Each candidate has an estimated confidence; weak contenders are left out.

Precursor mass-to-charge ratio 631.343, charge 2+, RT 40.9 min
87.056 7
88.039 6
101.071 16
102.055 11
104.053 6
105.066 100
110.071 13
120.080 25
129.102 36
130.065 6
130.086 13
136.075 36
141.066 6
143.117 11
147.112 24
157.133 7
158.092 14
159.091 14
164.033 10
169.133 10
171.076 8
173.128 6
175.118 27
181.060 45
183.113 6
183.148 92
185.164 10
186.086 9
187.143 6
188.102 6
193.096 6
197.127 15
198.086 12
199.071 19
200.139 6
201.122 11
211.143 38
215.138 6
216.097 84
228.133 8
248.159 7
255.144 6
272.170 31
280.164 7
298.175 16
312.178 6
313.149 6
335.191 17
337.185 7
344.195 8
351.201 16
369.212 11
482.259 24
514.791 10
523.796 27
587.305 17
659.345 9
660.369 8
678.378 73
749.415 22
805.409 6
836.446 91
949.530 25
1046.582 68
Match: SQPLSAPVFSTK
How sure: 0.99
Other possibilities: none close
Modified residues: none
Molecular formula: C57H92N14O18
Bond coverage: 9 of 11
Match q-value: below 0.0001
From protein: Uncharacterized protein (PHATRDRAFT_48657, B7G810)
Taxon: Phaeodactylum tricornutum
Measured neutral mass: 1260.671 Da
Fragment matches:
* 147.112 = y1
* 248.159 = y2
* 335.191 = y3
* 482.259 = y4
* 678.378 = y6
* 749.415 = y7
* 836.446 = y8
* 949.530 = y9
* 1046.582 = y10
* 523.796 = y10²⁺
* 216.097 = b2
* 313.149 = b3
* 129.102 = y1-H2O
* 130.086 = y1-NH3
* 660.369 = y6-H2O
* 514.791 = y10-H2O²⁺
* 198.086 = b2-H2O
* 199.071 = b2-NH3
* 188.102 = a2
* 169.133 = internal PV-CO
* 173.128 = internal LS-CO
* 183.113 = internal LS-H2O
* 183.148 = internal PL-CO
* 197.127 = internal PV
* 201.122 = internal LS
* 211.143 = internal PL
* 280.164 = internal PLS-H2O
* 298.175 = internal PLS
* 344.195 = internal PVF
* 369.212 = internal PLSA
* 101.071 = immonium Q
* 120.080 = immonium F

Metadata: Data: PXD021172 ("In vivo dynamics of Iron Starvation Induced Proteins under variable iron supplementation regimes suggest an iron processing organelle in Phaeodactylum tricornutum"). Species: Phaeodactylum tricornutum. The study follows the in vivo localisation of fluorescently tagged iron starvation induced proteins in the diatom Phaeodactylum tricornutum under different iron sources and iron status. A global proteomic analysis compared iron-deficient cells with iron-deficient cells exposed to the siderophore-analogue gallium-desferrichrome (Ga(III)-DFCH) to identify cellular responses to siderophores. The sample: material: cells. Proteolysis was carried out with trypsin. Note that the instrument was Q Exactive Plus.